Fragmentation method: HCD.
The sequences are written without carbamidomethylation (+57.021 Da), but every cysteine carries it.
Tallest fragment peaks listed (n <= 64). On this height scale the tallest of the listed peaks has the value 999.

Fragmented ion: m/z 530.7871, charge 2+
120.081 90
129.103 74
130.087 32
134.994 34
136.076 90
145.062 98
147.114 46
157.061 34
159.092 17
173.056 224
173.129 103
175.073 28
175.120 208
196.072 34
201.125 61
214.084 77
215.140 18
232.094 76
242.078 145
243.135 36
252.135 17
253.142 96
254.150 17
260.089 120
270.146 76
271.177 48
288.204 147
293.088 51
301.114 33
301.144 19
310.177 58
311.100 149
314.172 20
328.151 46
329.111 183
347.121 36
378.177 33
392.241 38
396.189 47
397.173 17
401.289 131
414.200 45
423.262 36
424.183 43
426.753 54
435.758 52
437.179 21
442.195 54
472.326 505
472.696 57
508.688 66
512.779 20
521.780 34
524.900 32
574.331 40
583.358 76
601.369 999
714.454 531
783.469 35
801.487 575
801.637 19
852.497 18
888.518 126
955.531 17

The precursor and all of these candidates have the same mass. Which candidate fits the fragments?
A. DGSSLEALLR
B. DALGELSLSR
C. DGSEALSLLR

A, i.e. DGSSLEALLR. The matched b and y ions number 11 for A, 1 for B and 7 for C.

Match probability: 99%
Fragment matches: [(145.062, "a2"), (157.061, "SS-H2O internal"), (173.056, "b2"), (173.129, "SL-CO internal"), (175.073, "SS internal"), (175.120, "y1"), (201.125, "SL internal"), (215.140, "LE-CO internal"), (232.094, "a3"), (242.078, "b3-H2O"), (243.135, "LE internal"), (260.089, "b3"), (271.177, "y2-NH3"), (288.204, "y2"), (314.172, "LEA internal"), (329.111, "b4-H2O"), (347.121, "b4"), (392.241, "y7-H2O 2+"), (401.289, "y3"), (435.758, "y8-H2O 2+"), (442.195, "b5-H2O"), (472.326, "y4"), (521.780, "prec-H2O 2+"), (583.358, "y5-H2O"), (601.369, "y5"), (714.454, "y6"), (783.469, "y7-H2O"), (801.487, "y7"), (888.518, "y8")]